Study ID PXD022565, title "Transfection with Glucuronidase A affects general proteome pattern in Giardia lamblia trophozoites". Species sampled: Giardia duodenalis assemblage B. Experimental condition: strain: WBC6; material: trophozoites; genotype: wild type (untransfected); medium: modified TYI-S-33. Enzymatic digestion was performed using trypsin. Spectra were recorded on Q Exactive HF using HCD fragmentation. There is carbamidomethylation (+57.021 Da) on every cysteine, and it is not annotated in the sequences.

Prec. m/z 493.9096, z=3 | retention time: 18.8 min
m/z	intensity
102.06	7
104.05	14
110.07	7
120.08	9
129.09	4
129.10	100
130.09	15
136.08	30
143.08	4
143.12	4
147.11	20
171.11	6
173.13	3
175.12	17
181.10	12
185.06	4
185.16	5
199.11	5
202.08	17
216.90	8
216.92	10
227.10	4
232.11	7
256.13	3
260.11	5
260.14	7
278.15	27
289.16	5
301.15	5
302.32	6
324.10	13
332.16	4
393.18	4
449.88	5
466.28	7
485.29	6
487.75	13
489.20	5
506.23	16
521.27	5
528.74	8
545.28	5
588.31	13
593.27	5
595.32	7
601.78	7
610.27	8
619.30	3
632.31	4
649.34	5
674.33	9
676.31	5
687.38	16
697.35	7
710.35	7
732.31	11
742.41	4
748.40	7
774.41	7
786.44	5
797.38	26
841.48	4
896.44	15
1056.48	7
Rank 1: KFDDPEVQKDMK [firm]
PTMs: none
Elemental formula: C64H102N16O22S
Theoretical neutral mass: 1478.7075 Da
Share of listed intensity explained: 44%
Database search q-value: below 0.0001
From protein: Bip/Heat shock protein 70 / Zinc finger/ C3HC4 type (QR46_0237, A0A132P0C8)
Protein's organism: Giardia duodenalis
Residues whose order the peaks leave open: F2-D4, P5-E6
Annotated peaks: 147.11 -> y1; 278.15 -> y2; 393.18 -> y3; 521.27 -> y4; 649.34 -> y5; 748.40 -> y6; 487.75 -> y8++; 676.31 -> y11++; 506.23 -> b4; 732.31 -> b6; 601.78 -> b10++; 129.10 -> y1-H2O; 130.09 -> y1-NH3; 632.31 -> y5-NH3; 489.20 -> b4-NH3; 593.27 -> b10-NH3++; 697.35 -> PEVQKD internal; 102.06 -> imm. E; 104.05 -> imm. M; 120.08 -> imm. F
Another precursor seems to contribute: MKYCVSDEYKR (3+, m/z 493.56): 175.12 -> y1; 260.14 -> b2; 466.28 -> y3; 595.32 -> y4; 710.35 -> y5; 797.38 -> y6; 896.44 -> y7; 1056.48 -> y8